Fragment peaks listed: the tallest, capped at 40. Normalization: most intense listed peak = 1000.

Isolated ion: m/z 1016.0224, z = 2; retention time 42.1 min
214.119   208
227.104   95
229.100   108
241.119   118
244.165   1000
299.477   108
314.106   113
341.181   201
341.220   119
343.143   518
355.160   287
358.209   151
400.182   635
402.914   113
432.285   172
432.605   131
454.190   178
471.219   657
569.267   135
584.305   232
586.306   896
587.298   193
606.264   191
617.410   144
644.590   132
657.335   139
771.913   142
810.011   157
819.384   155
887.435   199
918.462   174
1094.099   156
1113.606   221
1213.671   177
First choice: VNPEQHNVLLTEAPMNPK (prob. 0.99)
Modified residues: none; Chemical formula: C88H143N25O28S; Precursor error: +2.3 ppm; Taxon: Leishmania mexicana; Order taken from the database: V1-N2, P3-N7, T11-E12, P17-K18
Fragment assignments:
214.119   208 b(2)
227.104   95 PE internal
229.100   108 PM internal
241.119   118 unassigned
244.165   1000 y(2)
299.477   108 unassigned
314.106   113 unassigned
341.181   201 y(3)-NH3
341.220   119 unassigned
343.143   518 PMN internal
355.160   287 unassigned
358.209   151 y(3)
400.182   635 unassigned
402.914   113 unassigned
432.285   172 unassigned
432.605   131 unassigned
454.190   178 unassigned
471.219   657 unassigned
569.267   135 y(5)-NH3
584.305   232 unassigned
586.306   896 y(5)
587.298   193 unassigned
606.264   191 PEQHN internal
617.410   144 unassigned
644.590   132 unassigned
657.335   139 y(6)
771.913   142 b(14)(2+)
810.011   157 unassigned
819.384   155 b(7)
887.435   199 y(8)
918.462   174 b(8)
1094.099   156 unassigned
1113.606   221 y(10)
1213.671   177 unassigned

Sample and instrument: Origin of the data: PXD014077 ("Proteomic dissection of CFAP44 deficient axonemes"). Organism(s): Leishmania mexicana MHOM/GT/2001/U1103. Sample details: strain: MHOM/GT/2001/U1103 Cas9 T7; material: flagellar skeletons (axonemes) of promastigotes; genotype: parental (Cas9 T7); extract: detergent- and salt-insoluble flagellar skeleton fraction. Digestion enzyme: trypsin. Run on Q Exactive, fragmented with HCD.